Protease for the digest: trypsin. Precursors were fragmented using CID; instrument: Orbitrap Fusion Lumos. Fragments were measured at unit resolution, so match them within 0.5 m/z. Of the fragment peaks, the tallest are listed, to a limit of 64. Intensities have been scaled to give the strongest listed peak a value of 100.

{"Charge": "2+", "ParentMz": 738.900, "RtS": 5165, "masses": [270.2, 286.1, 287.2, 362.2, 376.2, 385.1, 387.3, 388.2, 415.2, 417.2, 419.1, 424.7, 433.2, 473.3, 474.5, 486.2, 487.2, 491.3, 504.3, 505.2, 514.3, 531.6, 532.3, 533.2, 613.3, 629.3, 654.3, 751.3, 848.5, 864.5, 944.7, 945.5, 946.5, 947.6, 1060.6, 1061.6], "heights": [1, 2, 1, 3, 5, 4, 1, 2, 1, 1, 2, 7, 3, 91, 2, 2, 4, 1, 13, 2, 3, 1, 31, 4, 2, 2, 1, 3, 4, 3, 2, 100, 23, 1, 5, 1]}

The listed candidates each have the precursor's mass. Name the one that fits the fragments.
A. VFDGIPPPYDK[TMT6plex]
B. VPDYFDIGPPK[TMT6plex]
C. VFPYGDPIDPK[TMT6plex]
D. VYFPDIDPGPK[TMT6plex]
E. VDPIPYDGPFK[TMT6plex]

Option A.

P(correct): 0.99
Peak identities:
362.2  b3
376.2  y1
424.7  y5++
473.3  y6++ or y2-H2O
504.3  a5
514.3  b5-H2O
532.3  b5
533.2  b5 13C
629.3  b6
654.3  y3
751.3  y4
848.5  y5
945.5  y6
946.5  y6 13C